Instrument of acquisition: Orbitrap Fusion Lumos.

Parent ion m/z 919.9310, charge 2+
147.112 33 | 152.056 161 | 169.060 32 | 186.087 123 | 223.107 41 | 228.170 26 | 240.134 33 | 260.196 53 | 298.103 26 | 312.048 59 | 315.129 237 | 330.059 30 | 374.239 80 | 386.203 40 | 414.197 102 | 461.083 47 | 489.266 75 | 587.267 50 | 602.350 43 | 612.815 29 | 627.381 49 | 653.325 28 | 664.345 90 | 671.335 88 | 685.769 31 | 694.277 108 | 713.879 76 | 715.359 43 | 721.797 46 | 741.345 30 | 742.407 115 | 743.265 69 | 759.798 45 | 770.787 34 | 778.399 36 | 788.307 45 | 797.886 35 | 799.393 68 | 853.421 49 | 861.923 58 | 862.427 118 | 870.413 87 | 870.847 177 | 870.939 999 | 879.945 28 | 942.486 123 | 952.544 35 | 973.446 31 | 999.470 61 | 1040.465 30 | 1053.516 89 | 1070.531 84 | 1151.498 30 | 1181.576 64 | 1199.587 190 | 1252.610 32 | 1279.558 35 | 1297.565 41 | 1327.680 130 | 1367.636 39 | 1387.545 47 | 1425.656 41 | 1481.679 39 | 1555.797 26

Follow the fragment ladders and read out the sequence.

Precursor (2+) at m/z 919.9310: neutral mass 1837.847 Da.

y series (read from the C-terminus; start 19.018, water plus a proton):
y1 147.112: +128.094 = K
y2 260.196: +113.084 = L/I
y3 374.239: +114.043 = N
y4 489.266: +115.027 = D
y5 602.350: +113.084 = L/I
y ion 1040.465: +438.115 = an unread stretch
y ion 1297.565: +257.100 = a gap that could be A + W, or C(+57.02) + P, or E + Q
y ion 1425.656: +128.091 = K
Gap from the last y ion to MH+: 413.20 = an unread stretch

b ions in order from the N-terminus, measured from a proton (1.007):
b2 186.087: +185.080 = a gap that could be A + N, or G + Q
b3 315.129: +129.042 = E
b4 414.197: +99.068 = V
b6 671.335: +257.138 = a gap that could be E + K, or R + T
b7 799.393: +128.058 = Q
b9 999.470: +200.077 = a gap that could be A + E

Given the precursor mass, the b ion at 671.335 and the y ion at 1297.565 break bonds that are 129.04 apart: E
Given the precursor mass, the b ion at 999.470 and the y ion at 602.350 break bonds that are 238.04 apart: an unread stretch

Together the steps give (185.080 Da)EVKEQ(200.077 Da)(238.04 Da)LDNLK, with each open stretch written as its mass. L stands for leucine or isoleucine, which have the same mass.

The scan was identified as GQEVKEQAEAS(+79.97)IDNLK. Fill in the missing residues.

185.080 Da is GQ, whose residues add up to 185.080.
200.077 Da is AE, whose residues add up to 200.080.
238.04 Da is AS(+79.97), whose residues add up to 238.035.
Total: 1837.846 Da calculated, 1837.847 Da from the precursor.

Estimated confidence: 0.99
Matched peaks:
870.939: parent-98(2+)
315.129: b(3)
1199.587: y(11)-98
1327.680: y(12)-98
186.087: b(2)
942.486: y(9)-98
742.407: y(7)-98
414.197: b(4)
664.345: y(12)-98(2+)
671.335: b(6)
374.239: y(3)
713.879: y(13)-98(2+)
489.266: y(4)
799.393: b(7)
999.470: b(9)
260.196: y(2)
602.350: y(5)
1297.565: y(11)
1425.656: y(12)
386.203: a(4)
1367.636: b(13)-98
1481.679: b(14)-98
778.399: y(14)-98(2+)
1279.558: y(11)-18
797.886: b(15)-98(2+)
147.112: y(1)
169.060: b(2)-17
1252.610: b(12)-98
741.345: b(14)-98(2+)
1040.465: y(9)
1151.498: y(10)-17
653.325: b(6)-18
1555.797: y(14)-98
228.170: int. VK
298.103: b(3)-17